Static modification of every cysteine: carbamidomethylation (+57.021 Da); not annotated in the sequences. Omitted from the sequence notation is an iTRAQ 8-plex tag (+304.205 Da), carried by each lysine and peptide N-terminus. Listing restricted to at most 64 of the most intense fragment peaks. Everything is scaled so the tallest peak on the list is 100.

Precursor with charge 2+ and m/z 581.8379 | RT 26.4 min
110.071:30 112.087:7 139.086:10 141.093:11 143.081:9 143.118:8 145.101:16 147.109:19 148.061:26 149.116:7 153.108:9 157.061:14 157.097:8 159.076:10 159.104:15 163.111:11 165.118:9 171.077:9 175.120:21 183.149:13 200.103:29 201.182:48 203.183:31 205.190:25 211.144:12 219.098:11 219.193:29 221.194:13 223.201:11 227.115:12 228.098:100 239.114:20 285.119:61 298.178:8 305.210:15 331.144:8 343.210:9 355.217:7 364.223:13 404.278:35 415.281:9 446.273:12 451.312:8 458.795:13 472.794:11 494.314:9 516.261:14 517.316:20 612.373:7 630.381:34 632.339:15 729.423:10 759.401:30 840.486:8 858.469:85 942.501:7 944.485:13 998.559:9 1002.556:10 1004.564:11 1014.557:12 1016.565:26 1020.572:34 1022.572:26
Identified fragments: 148.061 y1 | 219.098 y2 | 516.261 y5 | 759.401 y7 | 404.278 b1 | 472.794 b6^2+ | 630.381 b3-NH3 | 364.223 b4-NH3^2+ | 112.087 immonium R-NH3 | 305.210 intact tag
Likeliest peptide: VSRPLSAE
Match confidence: 90%
Modifications: only the fixed ones | Monoisotopic mass: 1161.6660 Da | Precursor mass error: -4.1 ppm | Intensity explained: 16% | Bond coverage: 4 of 7 | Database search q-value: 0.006 | Neutral mass: 1161.661 Da | Order not fixed by the main ion series: S2-R3, P4-S6

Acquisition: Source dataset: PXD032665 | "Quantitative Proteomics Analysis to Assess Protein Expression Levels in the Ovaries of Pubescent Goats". Species: Capra hircus. Experimental condition: strain: Anhui white goat; material: ovary; itraq mix: prepubertal and pubertal ovaries. Protein digestion was performed with trypsin. The data come from Q Exactive HF.